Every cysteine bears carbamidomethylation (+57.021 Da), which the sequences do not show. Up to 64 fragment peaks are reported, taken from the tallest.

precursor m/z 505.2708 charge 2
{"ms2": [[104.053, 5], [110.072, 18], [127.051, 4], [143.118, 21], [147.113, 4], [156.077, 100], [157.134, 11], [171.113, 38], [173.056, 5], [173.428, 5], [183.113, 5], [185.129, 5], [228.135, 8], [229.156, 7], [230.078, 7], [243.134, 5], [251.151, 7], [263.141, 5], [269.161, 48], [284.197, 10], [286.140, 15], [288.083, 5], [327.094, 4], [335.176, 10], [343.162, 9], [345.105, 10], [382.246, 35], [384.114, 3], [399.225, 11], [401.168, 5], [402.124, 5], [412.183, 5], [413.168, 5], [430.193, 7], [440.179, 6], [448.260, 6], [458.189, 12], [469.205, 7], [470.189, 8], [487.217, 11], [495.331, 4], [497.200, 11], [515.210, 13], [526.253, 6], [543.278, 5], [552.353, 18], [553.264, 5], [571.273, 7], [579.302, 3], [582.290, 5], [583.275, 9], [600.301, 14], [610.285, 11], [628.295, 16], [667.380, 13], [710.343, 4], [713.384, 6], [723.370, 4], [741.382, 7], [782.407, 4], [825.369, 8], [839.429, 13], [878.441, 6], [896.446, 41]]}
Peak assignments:
- 156.077: y1
- 269.161: y2
- 382.246: y3
- 495.331: y4
- 552.353: y5
- 667.380: y6
- 782.407: y7
- 839.429: y8
- 896.446: y9
- 171.113: b2
- 228.135: b3
- 343.162: b4
- 458.189: b5
- 515.210: b6
- 628.295: b7
- 741.382: b8
- 251.151: y2-H2O
- 878.441: y9-H2O
- 440.179: b5-H2O
- 497.200: b6-H2O
- 610.285: b7-H2O
- 723.370: b8-H2O
- 143.118: a2
- 430.193: a5
- 487.217: a6
- 600.301: a7
- 713.384: a8
- 173.056: internal-GD
- 230.078: internal-GGD
- 284.197: internal-GIL
- 286.140: internal-DGI
- 288.083: internal-GDD
- 345.105: internal-GGDD
- 399.225: internal-DGIL
- 401.168: internal-DDGI
- 110.072: imm H
Match: LGGDDGILLH
Assignment confidence: firm
Other contenders: none found
Modifications: none; Molecular formula: C44H72N12O15; Theoretical neutral mass: 1008.5240 Da; Precursor error: +3.0 ppm; Bond coverage: 9 of 9; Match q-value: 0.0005; Termini: one end was not made by the enzyme

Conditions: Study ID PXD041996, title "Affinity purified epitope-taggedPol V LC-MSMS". The sample was obtained from Arabidopsis thaliana. Sample details: strain: T87 cell line; material: cultured cells; genotype: stably expressing 3xFLAG-10xHis-NRPE1 and GFP; extract: anti-FLAG affinity purified Pol V complex; medium: JPL3 medium. Digest: trypsin. How were the spectra acquired? On Q Exactive, using HCD.